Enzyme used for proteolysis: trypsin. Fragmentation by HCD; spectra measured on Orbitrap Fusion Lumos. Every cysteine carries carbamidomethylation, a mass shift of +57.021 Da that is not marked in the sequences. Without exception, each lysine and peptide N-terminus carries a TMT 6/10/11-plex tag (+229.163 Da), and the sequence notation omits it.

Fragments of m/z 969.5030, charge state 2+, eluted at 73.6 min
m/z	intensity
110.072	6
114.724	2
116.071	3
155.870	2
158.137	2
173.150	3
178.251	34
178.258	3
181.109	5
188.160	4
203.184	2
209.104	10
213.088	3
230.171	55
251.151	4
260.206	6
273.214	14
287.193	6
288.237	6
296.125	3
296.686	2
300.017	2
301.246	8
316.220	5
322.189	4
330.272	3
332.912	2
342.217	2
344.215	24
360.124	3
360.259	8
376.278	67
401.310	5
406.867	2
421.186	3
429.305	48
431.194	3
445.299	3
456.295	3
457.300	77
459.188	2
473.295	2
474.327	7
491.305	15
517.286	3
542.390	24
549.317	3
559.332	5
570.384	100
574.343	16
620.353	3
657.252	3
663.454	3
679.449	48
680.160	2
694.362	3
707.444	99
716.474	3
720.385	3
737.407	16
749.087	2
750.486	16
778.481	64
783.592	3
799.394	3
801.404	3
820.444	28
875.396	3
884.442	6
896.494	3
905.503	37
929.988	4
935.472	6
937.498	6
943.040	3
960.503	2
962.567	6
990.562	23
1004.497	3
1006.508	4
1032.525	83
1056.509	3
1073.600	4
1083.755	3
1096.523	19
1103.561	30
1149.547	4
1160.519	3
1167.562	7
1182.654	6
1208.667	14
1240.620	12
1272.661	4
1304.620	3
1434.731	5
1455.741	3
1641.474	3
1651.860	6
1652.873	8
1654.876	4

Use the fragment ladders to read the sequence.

Taking the precursor at m/z 969.5030 with its charge of 2+, we get a neutral mass of 1936.991 Da.

In the y series, reading runs from the C-terminus and begins at water plus a proton (19.018):
y1 376.278: +357.260 = K(+229.16)
y2 491.305: +115.027 = D
y4 801.404: +310.099 = a mass that would fit M(+15.99) + Y
y ion 1160.519: +359.115 = an unassigned stretch
Interval from the last y ion to the full peptide (MH+): 777.48 = an unassigned stretch

b ions, from the N-terminus, starting at a proton (1.007):
b1 287.193: +286.186 = G with the terminal +229.16
b2 344.215: +57.022 = G
b3 457.300: +113.085 = L/I
b4 570.384: +113.084 = L/I
b5 707.444: +137.060 = H
b6 778.481: +71.037 = A
b8 990.562: +212.081 = a mass that would fit D + P

From b 990.562, y 801.404 and the neutral mass: 147.04 = M(+15.99)

These steps get as far as GGLLHA[212.081]M[Oxidation][310.099]DK, leaving the gaps open. Leu and Ile weigh the same, so both are written L.

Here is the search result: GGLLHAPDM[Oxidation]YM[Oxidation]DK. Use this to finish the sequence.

- PD: calculated 212.080, observed 212.081
- YM[Oxidation]: calculated 310.099, observed 310.099
Its calculated mass is 1936.979 Da, and the precursor gives 1936.991.

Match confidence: 0.99
Assignments: 376.278 is y1 +K; 491.305 is y2 +D; 801.404 is y4 +YM[Oxidation]; 1160.519 is y7 +PDM[Oxidation]; 287.193 is b1 +G; 344.215 is b2 +G; 457.300 is b3 +L; 570.384 is b4 +L; 707.444 is b5 +H; 778.481 is b6 +A; 990.562 is b8 +PD; 473.295 is y2-H2O; 574.343 is y3-CH4SO; 737.407 is y4-CH4SO; 884.442 is y5-CH4SO; 1096.523 is y7-CH4SO; 1167.562 is y8-CH4SO; 1304.620 is y9-CH4SO; 1073.600 is b9-CH4SO; 316.220 is a2; 429.305 is a3; 542.390 is a4; 679.449 is a5; 750.486 is a6; 962.567 is a8; 937.498 is precursor-CH4SO^2; 960.503 is precursor-H2O^2; 181.109 is internal HA-CO; 209.104 is internal HA; 213.088 is internal PD; 251.151 is internal LH; 322.189 is internal LHA; 360.124 is internal PDM[Oxidation]; 421.186 is internal HAPD; 110.072 is imm. H; 230.171 is cleaved tag